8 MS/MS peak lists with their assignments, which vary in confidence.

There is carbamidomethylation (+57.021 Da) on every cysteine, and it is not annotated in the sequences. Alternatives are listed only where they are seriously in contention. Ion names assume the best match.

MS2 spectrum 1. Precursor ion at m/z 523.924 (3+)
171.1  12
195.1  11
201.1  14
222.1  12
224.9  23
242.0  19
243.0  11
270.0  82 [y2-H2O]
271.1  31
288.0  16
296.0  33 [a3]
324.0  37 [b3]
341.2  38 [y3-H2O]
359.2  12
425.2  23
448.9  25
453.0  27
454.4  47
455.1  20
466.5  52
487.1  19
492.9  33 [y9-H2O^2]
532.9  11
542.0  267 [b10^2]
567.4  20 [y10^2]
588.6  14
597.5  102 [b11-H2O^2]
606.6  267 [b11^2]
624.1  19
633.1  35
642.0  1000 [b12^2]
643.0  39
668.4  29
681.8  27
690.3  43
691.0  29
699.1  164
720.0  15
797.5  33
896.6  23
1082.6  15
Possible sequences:
- [Gln->pyro-Glu]-QPDLMNSAIEEALR (prob. 0.90)
Modifications: cyclisation to pyroglutamate on the N-terminus; Share of listed intensity explained: 68%

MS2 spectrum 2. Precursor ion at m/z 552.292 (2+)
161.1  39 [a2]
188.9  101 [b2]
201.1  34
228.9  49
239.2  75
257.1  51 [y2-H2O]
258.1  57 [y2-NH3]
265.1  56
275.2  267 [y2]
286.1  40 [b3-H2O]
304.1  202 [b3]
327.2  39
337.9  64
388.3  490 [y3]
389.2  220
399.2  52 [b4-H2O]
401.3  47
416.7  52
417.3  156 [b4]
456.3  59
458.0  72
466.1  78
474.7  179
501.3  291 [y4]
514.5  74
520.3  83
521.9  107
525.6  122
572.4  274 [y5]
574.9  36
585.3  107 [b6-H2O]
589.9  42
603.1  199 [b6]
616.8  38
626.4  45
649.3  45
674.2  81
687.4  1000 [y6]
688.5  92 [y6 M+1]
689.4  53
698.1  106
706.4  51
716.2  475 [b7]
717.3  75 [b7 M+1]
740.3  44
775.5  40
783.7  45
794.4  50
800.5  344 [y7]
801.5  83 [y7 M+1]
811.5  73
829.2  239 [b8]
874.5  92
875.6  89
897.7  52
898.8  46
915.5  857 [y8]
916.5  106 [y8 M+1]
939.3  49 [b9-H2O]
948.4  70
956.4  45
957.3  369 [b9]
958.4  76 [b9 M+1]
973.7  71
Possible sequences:
- GMDLDAIIQK (prob. 0.99)
Modifications: none; Share of listed intensity explained: 70%

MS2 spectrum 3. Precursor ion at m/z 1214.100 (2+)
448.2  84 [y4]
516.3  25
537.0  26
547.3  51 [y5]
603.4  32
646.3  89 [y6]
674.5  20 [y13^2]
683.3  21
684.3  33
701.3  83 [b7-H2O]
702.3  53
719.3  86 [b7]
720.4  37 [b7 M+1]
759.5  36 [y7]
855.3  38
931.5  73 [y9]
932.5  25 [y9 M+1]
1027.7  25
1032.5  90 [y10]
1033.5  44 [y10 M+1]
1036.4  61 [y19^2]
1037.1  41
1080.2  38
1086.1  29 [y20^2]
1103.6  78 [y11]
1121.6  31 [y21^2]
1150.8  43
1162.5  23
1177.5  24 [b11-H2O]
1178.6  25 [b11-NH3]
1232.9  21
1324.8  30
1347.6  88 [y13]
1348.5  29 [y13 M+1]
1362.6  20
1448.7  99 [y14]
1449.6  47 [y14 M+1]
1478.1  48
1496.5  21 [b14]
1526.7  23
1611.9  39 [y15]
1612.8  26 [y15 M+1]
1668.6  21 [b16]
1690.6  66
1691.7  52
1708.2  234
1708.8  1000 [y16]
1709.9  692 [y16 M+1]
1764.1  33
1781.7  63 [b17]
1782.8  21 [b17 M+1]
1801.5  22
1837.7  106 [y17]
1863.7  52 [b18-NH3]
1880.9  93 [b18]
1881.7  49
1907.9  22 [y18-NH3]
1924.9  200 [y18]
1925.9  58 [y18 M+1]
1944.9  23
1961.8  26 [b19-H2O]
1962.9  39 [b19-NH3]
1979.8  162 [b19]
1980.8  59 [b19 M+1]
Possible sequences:
- GQAVFSEPYTDEATGDIVVTISK (prob. 0.99)
Modifications: none; Share of listed intensity explained: 79%

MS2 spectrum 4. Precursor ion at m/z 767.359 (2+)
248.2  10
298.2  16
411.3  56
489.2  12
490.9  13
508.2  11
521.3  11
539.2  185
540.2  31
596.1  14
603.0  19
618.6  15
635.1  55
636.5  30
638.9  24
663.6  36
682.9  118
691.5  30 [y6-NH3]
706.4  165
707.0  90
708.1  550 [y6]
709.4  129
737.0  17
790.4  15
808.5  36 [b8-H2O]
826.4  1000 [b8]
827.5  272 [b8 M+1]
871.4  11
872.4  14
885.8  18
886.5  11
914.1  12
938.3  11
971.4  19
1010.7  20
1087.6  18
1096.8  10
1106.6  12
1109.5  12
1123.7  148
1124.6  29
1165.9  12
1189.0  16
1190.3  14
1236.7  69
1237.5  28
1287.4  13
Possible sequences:
- [Gln->pyro-Glu]-QEQLEASGM[Oxidation]VSDLK (prob. 0.60)

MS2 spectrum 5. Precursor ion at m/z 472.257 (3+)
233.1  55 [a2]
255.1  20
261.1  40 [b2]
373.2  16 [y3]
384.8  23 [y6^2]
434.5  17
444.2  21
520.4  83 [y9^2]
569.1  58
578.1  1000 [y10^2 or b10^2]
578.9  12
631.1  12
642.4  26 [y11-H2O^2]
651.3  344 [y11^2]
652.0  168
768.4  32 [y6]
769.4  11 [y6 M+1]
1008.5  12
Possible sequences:
- IFDTAVHEEILK (prob. 0.99)
Modifications: none; Share of listed intensity explained: 84%

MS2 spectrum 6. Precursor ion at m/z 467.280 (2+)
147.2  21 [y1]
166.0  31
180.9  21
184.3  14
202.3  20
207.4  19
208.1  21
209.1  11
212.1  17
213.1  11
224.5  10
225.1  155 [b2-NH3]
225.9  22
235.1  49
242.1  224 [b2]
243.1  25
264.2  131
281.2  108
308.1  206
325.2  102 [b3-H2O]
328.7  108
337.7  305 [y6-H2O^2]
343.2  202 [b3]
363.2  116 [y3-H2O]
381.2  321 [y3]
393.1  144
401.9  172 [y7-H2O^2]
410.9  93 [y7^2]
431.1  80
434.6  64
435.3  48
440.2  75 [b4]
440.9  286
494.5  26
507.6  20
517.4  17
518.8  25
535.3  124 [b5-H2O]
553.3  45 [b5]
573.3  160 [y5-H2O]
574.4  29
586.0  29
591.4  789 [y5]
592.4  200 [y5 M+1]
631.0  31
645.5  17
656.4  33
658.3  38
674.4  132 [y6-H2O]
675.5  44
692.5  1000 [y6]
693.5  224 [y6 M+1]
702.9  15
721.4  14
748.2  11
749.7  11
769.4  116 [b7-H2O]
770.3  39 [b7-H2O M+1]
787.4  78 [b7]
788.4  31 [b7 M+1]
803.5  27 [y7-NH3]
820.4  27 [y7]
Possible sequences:
- IQTPIPHK (prob. 0.99)
Modifications: none; Share of listed intensity explained: 73%

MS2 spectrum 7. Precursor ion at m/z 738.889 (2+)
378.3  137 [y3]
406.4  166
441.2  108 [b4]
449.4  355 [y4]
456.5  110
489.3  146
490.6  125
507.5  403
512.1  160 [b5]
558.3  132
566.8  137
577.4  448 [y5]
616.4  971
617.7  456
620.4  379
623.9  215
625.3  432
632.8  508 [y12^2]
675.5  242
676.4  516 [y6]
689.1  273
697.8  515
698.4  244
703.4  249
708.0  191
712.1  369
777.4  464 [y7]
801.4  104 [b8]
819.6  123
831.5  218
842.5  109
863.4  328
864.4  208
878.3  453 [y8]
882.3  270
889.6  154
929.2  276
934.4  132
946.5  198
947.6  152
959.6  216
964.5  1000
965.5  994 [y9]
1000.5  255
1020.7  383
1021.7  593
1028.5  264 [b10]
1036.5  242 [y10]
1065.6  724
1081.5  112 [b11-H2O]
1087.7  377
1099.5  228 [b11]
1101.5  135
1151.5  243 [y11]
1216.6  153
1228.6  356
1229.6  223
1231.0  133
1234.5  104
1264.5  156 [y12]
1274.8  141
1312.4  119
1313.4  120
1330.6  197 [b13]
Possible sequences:
- VILDASTTVQACAK (prob. 0.99)
Modifications: only the fixed ones; Share of listed intensity explained: 31%

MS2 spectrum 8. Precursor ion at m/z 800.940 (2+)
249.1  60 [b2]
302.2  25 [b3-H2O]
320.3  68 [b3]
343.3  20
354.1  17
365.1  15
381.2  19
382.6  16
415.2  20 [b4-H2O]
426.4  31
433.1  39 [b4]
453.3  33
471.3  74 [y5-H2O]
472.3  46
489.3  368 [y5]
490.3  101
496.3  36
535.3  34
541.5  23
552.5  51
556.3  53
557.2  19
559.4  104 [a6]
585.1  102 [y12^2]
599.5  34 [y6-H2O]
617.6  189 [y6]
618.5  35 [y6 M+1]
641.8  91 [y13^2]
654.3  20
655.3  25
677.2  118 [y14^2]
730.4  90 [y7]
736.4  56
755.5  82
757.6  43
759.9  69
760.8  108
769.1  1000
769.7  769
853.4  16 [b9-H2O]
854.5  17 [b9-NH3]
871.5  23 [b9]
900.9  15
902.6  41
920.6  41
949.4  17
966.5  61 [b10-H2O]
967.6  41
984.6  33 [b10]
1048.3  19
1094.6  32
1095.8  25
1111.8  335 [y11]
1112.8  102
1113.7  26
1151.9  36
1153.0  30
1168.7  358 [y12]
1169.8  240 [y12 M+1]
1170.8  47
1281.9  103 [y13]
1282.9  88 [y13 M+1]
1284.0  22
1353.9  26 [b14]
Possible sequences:
- M[Oxidation]TALGPNVALKPSGTK (prob. 0.99)
Modifications: oxidation on M1; Share of listed intensity explained: 46%

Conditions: The sample comes from Bacillus subtilis subsp. subtilis str. 168. Proteins were proteolysed with trypsin. Spectra from Q Exactive Plus. Fragments were measured at unit resolution, so match them within 0.5 m/z.